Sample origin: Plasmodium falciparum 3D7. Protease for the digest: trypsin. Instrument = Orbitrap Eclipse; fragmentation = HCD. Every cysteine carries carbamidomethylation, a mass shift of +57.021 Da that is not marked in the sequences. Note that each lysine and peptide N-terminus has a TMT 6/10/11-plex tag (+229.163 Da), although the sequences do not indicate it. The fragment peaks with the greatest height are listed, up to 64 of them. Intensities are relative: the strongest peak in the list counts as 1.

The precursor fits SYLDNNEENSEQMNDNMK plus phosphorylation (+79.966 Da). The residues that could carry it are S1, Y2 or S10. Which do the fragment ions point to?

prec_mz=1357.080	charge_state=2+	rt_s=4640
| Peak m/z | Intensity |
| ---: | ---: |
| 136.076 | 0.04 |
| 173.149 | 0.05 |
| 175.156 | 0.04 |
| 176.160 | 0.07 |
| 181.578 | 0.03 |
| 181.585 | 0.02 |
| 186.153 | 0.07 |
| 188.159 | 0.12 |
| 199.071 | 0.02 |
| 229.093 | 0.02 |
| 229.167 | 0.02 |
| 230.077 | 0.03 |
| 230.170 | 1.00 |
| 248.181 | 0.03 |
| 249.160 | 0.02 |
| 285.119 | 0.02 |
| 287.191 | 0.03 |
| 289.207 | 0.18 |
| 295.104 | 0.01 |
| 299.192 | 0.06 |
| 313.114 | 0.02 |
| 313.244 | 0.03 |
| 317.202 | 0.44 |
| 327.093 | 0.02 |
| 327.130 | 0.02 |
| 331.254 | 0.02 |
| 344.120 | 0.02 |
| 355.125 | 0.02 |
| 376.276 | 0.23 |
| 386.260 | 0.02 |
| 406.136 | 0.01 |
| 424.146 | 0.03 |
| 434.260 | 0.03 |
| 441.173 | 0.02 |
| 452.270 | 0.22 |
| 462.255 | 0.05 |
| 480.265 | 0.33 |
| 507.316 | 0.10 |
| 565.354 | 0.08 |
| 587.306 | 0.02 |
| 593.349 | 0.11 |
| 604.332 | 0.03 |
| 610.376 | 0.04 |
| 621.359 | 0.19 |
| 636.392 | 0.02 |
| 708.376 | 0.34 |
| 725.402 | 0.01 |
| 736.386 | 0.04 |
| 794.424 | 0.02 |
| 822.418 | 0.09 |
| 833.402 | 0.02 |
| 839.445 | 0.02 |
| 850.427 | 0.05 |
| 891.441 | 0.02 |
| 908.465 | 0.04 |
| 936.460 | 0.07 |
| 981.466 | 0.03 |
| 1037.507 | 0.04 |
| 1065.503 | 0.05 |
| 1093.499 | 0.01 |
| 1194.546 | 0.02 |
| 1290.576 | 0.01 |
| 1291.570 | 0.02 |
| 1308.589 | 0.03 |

ion(s): b2 at 480.265, b3 at 593.349 and b4 at 708.376 | fits: S10 | does not fit: Y2. Checked against b1 at 317.202, b2 at 480.265 and b4 at 708.376: S10 fits, no fit for S1. It is on S10, making the peptide SYLDNNEENS[Phospho]EQMNDNMK.

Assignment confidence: firm, 99%
Ions assigned: 230.17 intact tag; 317.20 b1; 708.38 b4; 480.27 b2; 376.28 y1; 452.27 a2; 621.36 y3; 289.21 a1; 593.35 b3; 507.32 y2; 822.42 b5; 565.35 a3; 936.46 b6; 1065.50 b7; 850.43 y5; 462.26 b2-H2O; 736.39 y4; 136.08 immonium Y; 908.47 a6; 1037.51 a7; 1308.59 b9; 230.08 internal DN; 981.47 y6; 604.33 y3-NH3; 1194.55 b8; 344.12 internal DNN; 833.40 y5-NH3; 229.09 internal NN; 1291.57 b9-NH3; 794.42 a5; 1290.58 b9-H2O